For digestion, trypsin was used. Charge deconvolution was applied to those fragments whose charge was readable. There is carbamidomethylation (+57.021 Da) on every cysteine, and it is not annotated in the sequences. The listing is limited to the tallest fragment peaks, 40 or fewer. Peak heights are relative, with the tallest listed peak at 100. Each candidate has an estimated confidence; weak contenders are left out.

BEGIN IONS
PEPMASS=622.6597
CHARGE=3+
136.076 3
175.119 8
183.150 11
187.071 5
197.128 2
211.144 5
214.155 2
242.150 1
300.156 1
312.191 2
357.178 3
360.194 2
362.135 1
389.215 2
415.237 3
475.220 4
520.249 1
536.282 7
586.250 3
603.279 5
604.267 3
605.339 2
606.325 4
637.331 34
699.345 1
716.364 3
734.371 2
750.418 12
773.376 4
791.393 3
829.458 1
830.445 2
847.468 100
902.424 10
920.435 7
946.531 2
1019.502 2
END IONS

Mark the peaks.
{"y1 +R": 175.12, "y3 +VD": 389.22, "y4 +F": 536.28, "y5 +T": 637.33, "y6 +I": 750.42, "y7 +P": 847.47, "y8 +V": 946.53, "b2 +QL": 242.15, "b3 +D": 357.18, "b6 +YTI": 734.37, "b7 +G": 791.39, "b8 +E": 920.44, "b9 +V": 1019.50, "y7-H2O": 829.46, "y7-NH3": 830.45, "y7-H2O++": 415.24, "b5-H2O": 603.28, "b5-NH3": 604.27, "b6-H2O": 716.36, "b7-H2O": 773.38, "b8-H2O": 902.42, "a2": 214.16, "int. PI-CO": 183.15, "int. GE": 187.07, "int. VP": 197.13, "int. PI": 211.14, "int. IGE": 300.16, "int. PIT": 312.19, "imm(Y)": 136.08}

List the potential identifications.
QLDYTIGEVPITFVDR
P(correct): 99%